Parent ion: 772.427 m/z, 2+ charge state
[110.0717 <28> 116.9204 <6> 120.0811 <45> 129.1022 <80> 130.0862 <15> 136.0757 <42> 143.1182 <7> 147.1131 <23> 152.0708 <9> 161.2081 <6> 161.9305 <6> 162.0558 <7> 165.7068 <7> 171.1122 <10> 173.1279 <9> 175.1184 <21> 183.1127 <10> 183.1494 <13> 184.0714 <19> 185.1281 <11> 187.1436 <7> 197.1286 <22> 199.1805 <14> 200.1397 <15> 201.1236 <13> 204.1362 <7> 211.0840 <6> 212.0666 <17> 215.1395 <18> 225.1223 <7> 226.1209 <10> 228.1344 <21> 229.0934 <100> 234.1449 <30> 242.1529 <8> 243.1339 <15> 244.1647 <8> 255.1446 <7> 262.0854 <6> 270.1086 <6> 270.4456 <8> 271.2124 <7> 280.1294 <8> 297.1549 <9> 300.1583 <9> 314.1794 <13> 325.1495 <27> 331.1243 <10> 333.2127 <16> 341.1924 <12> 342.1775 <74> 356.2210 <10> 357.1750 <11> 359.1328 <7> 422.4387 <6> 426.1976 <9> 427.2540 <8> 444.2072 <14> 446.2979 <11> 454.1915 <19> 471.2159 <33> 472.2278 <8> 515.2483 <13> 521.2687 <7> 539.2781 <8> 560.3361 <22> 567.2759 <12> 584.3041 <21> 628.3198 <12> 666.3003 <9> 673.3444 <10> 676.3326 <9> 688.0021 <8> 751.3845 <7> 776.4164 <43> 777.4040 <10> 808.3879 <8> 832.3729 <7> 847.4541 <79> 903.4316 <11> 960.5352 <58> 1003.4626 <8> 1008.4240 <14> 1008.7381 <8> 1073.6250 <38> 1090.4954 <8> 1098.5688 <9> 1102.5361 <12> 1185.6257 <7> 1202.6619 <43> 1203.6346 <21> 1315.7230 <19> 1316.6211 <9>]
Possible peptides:
  NNLELIASENLVSK (highly likely)
Modified residues: none; Theoretical neutral mass: 1542.8253 Da; Share of listed intensity explained: 58%; Protein: Serine hydroxymethyltransferase (glyA, B0MCR5); Position in protein: 27-40; Observed mass: 1542.839 Da
Annotation: 129.1022: y1-H2O, 130.0862: y1-NH3, 147.1131: y1, 185.1281: internal-IA, 200.1397: internal-NL-CO, 211.0840: b2-H2O, 212.0666: b2-NH3, 215.1395: internal-LE-CO, 225.1223: internal-LE-H2O, 228.1344: internal-NL, 229.0934: b2, 234.1449: y2, 243.1339: internal-LE, 314.1794: a3, 325.1495: b3-NH3, 331.1243: internal-SEN, 333.2127: y3, 342.1775: b3, 356.2210: internal-LEL, 357.1750: internal-NLE, 427.2540: internal-ELIA, 444.2072: internal-SENL, 446.2979: y4, 454.1915: b4-NH3, 471.2159: b4, 560.3361: y5, 567.2759: b5-NH3, 584.3041: b5, 776.4164: y7, 847.4541: y8, 960.5352: y9, 1073.6250: y10, 1185.6257: y11-NH3, 1202.6619: y11

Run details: Species in the dataset: Anaerostipes caccae and Pseudoramibacter alactolyticus. Recorded for this sample: material: cells; time: mid-exponential phase. Digestion: trypsin. Note that the data were acquired on Q Exactive with HCD fragmentation.